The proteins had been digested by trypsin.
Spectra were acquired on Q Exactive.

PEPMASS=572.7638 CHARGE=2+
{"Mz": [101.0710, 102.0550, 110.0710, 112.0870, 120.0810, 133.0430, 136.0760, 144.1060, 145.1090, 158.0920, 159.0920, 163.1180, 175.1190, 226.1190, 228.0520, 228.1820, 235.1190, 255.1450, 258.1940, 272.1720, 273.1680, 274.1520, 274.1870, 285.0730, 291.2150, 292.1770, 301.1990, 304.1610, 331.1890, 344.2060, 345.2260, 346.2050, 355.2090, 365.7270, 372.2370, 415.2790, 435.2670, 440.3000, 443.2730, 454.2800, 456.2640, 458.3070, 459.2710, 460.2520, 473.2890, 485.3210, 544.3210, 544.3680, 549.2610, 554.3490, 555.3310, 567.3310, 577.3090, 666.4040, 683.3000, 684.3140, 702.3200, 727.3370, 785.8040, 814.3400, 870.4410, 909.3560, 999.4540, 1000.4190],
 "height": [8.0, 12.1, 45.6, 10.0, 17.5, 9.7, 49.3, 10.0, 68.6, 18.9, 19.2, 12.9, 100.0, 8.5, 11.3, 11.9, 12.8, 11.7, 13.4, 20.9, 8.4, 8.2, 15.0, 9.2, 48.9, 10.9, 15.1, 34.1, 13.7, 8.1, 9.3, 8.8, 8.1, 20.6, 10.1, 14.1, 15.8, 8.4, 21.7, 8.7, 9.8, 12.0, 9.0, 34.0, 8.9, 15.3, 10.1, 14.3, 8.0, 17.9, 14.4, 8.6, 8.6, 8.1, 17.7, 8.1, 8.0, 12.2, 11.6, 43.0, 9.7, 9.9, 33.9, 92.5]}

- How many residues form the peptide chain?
  7 amino acid residues.

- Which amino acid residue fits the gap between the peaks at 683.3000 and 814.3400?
  The gap comes to 131.0400. The residue that fits is methionine (M), residue mass 131.0405.

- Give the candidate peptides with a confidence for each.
  (+144.10)-WMSYEER (prob. 0.95)

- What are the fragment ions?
  175.1190 (y1), 145.1090 (cleaved tag), 136.0760 (imm. Y), 814.3400 (y6), 304.1610 (y2), 159.0920 (imm. W), 158.0920 (y1-NH3), 683.3000 (y5), 331.1890 (b1), 102.0550 (imm. E), 112.0870 (imm. R-NH3), 549.2610 (b3)

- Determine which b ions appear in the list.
  b1 and b3.

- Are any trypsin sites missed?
  No.

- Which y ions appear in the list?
  y1, y2, y5 and y6.

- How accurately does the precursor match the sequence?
  Error -0.9 ppm vs. calculated m/z 572.7643.